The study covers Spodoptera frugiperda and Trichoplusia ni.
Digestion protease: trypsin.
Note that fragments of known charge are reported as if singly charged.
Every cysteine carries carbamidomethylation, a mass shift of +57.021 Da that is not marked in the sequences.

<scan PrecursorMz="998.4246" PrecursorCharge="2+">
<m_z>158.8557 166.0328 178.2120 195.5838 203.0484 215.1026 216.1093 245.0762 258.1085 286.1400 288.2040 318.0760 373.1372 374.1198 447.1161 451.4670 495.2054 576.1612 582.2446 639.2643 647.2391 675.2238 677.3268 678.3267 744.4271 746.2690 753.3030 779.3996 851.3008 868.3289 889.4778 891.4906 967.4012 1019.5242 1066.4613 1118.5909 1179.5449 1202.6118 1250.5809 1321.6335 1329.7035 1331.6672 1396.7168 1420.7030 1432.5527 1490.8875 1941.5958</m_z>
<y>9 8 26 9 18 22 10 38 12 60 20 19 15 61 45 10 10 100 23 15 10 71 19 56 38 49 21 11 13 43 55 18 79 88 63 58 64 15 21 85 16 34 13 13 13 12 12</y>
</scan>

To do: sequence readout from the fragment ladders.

For precursor m/z 998.4246 and charge 2+: neutral mass 1994.835 Da.

The y series goes from the C-terminus, and its starting value is water plus a proton (19.018):
y 495.2054: +476.1876 = residues left unassigned
y 582.2446: +87.0392 = S
y 639.2643: +57.0197 = G
y 753.3030: +114.0387 = N
y 868.3289: +115.0259 = D
y 967.4012: +99.0723 = V
y 1066.4613: +99.0601 = V
y 1179.5449: +113.0836 = L/I
y 1250.5809: +71.0360 = A
y 1321.6335: +71.0526 = A
y 1420.7030: +99.0695 = V
Whole peptide (MH+) minus the last y ion: 575.14 = residues left unassigned

b ladder from the N-terminus, baseline proton = 1.007:
b 203.0484: +202.0411 = possibly D + S (order not shown)
b 318.0760: +115.0276 = D
b 447.1161: +129.0401 = E
b 576.1612: +129.0451 = E
b 675.2238: +99.0626 = V
b 746.2690: +71.0452 = A

Together the steps give (202.0411 Da)DEEVAALVVDNGS(476.1876 Da), with each open stretch written as its mass. Any L could be I.

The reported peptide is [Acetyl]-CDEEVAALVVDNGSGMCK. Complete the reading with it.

- [Acetyl]-C[Carbamidomethyl]: calculated 202.041, observed 202.0411
- GMC[Carbamidomethyl]K: calculated 476.188, observed 476.1876
Peptide mass: 1994.838 Da (calculated).

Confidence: very strong, 99%
Peak identities: 576.1612 -> b4; 1321.6335 -> y13; 967.4012 -> y9; 675.2238 -> b5; 1179.5449 -> y11; 1066.4613 -> y10; 374.1198 -> int(DEE); 746.2690 -> b6; 447.1161 -> b3; 868.3289 -> y8; 245.0762 -> int(DE); 582.2446 -> y5; 215.1026 -> int(VD); 1250.5809 -> y12; 753.3030 -> y7; 318.0760 -> b2; 203.0484 -> b1; 639.2643 -> y6; 1420.7030 -> y14; 851.3008 -> y8-NH3; 647.2391 -> a5; 495.2054 -> y4